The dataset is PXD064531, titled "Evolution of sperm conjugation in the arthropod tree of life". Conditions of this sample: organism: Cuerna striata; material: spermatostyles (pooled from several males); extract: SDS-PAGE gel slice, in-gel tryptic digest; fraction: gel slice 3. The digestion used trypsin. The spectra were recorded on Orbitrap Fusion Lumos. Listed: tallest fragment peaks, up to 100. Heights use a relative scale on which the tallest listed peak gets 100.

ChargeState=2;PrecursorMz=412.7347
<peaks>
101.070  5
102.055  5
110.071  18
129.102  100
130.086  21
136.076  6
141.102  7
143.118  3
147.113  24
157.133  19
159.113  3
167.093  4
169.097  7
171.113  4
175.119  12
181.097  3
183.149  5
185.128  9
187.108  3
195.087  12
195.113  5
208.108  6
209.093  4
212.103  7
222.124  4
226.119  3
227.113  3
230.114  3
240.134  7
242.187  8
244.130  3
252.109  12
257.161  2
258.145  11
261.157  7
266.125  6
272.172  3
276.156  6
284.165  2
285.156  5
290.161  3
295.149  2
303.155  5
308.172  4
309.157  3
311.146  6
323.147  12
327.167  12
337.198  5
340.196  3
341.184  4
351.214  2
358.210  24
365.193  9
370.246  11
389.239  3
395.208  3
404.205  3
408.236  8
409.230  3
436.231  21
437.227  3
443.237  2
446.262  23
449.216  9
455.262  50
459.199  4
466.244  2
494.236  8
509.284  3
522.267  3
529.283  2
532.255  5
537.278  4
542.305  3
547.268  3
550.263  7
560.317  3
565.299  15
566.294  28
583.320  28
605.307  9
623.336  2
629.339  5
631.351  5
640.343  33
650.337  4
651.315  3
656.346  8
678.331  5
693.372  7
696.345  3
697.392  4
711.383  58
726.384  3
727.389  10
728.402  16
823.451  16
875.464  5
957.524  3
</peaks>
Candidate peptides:
* LAGHGIEK	confident, 99%
Modifications: none; Formula: C36H61N11O11; Mass error: -0.4 ppm; Bonds covered: 7 of 7; Observed mass: 823.455 Da; Stretches of unproven order: none
Annotated peaks: 102.055 imm. E, 110.071 imm. H, 129.102 y1-H2O, 130.086 y1-NH3, 147.113 y1, 157.133 a2, 185.128 b2, 252.109 int. GHG, 258.145 y2-H2O, 266.125 int. AGH, 276.156 y2, 308.172 int. HGI, 323.147 int. AGHG, 365.193 int. GHGI, 389.239 y3, 408.236 a5, 436.231 b5, 446.262 y4, 566.294 y5-NH3, 583.320 y5, 640.343 y6, 693.372 y7-H2O, 711.383 y7